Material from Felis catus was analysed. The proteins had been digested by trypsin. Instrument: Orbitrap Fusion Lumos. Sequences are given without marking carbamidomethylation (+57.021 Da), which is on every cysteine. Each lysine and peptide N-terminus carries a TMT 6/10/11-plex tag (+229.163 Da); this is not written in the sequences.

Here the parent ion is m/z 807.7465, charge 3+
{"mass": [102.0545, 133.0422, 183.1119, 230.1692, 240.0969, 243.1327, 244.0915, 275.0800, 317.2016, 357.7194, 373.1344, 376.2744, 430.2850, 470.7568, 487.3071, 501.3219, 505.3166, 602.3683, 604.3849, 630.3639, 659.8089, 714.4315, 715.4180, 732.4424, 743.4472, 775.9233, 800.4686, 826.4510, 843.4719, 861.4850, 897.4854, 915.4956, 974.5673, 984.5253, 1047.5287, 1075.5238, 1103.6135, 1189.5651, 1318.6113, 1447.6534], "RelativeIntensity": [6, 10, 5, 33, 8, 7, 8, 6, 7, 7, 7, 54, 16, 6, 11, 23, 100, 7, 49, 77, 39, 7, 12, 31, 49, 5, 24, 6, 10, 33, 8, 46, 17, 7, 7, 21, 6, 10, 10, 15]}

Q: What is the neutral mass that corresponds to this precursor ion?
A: 2420.218 Da, where the mass equals 3 times (m/z − 1.00728).

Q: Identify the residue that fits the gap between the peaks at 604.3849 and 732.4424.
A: The observed gap, 128.0575, agrees with the residue mass of glutamine (Q), 128.0586.

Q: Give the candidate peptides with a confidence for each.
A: SLAELGDCNEELEQVEK - firm

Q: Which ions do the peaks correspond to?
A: 102.0545 = immonium E; 133.0422 = immonium C(cam); 230.1692 = tag ion; 243.1327 = EL internal; 244.0915 = NE internal; 275.0800 = CN internal; 317.2016 = b1; 357.7194 = y4-H2O++; 373.1344 = NEE internal; 376.2744 = y1; 430.2850 = b2; 487.3071 = y2-H2O; 501.3219 = b3; 505.3166 = y2; 602.3683 = a4; 604.3849 = y3; 630.3639 = b4; 714.4315 = y4-H2O; 715.4180 = y4-NH3; 732.4424 = y4; 743.4472 = b5; 800.4686 = b6; 843.4719 = y5-H2O; 861.4850 = y5; 897.4854 = b7-H2O; 915.4956 = b7; 974.5673 = y6; 1047.5287 = a8; 1075.5238 = b8; 1103.6135 = y7; 1189.5651 = b9; 1318.6113 = b10; 1447.6534 = b11

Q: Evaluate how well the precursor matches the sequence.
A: Expected m/z 807.7455; deviation +1.2 ppm.

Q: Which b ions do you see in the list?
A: b1, b2, b3, b4, b5, b6, b7, b8, b9, b10 and b11.